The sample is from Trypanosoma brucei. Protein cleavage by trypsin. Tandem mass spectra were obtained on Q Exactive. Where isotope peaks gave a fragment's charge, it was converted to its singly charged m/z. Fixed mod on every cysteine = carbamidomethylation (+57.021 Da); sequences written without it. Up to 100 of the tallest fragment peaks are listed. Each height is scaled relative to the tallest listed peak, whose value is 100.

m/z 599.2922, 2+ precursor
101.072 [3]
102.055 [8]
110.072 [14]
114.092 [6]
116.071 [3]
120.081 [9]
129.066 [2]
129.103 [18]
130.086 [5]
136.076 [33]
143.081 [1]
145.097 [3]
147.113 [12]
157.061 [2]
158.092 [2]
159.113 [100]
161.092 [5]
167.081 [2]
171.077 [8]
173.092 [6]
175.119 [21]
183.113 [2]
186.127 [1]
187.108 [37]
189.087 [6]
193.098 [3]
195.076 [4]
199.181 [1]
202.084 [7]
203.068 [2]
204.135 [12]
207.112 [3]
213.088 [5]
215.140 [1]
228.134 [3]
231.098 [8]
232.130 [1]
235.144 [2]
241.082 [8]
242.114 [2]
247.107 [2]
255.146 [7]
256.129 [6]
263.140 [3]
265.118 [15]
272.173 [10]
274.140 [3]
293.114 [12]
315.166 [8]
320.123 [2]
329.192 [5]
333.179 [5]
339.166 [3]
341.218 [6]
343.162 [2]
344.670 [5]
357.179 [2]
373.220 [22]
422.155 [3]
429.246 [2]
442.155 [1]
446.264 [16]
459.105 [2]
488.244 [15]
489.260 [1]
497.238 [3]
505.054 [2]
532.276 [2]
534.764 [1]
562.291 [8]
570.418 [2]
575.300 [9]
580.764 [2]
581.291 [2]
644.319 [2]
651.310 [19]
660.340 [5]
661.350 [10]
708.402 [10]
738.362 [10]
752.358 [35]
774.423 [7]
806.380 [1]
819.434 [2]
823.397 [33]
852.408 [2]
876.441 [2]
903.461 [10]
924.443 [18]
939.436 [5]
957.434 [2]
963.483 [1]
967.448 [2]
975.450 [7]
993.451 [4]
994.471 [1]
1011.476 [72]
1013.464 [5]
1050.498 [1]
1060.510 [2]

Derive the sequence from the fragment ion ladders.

Charge 2+ and m/z 599.2922 put the neutral mass of the precursor at 1196.570 Da.

y ladder as read from the C-terminus, with water plus a proton (19.018) as the base:
y1 175.119: +156.101 = R
y2 272.173: +97.054 = P
y3 373.220: +101.047 = T
y4 488.244: +115.024 = D
y5 651.310: +163.066 = Y
y6 752.358: +101.048 = T
y7 823.397: +71.039 = A
y8 924.443: +101.046 = T
y9 1011.476: +87.033 = S
Taking the last y ion from MH+ leaves 186.10 = a gap (could be S + V, in either order)

b series, read from the N-terminus, starting from a proton (1.007):
b2 187.108: +186.101 = a gap (could be S + V, in either order)
b3 274.140: +87.032 = S

Combined: <gap 186.101>STATYDTPR. These steps give only the mass of each gap.

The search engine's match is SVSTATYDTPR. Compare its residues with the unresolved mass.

Gap 186.101 -> SV (186.100)
Whole peptide: calculated 1196.567 Da, measured 1196.570.

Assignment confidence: very high
Annotated peaks: {"175.119": "y1", "272.173": "y2", "373.220": "y3", "488.244": "y4", "651.310": "y5", "752.358": "y6", "823.397": "y7", "924.443": "y8", "1011.476": "y9", "187.108": "b2", "274.140": "b3", "158.092": "y1-NH3", "255.146": "y2-NH3", "497.238": "y9-H2O^2", "256.129": "b3-H2O", "357.179": "b4-H2O", "159.113": "a2", "145.097": "internal TA-CO", "161.092": "internal ST-CO", "171.077": "internal ST-H2O", "173.092": "internal TA", "189.087": "internal ST", "247.107": "internal TY-H2O", "265.118": "internal TY", "136.076": "imm. Y"}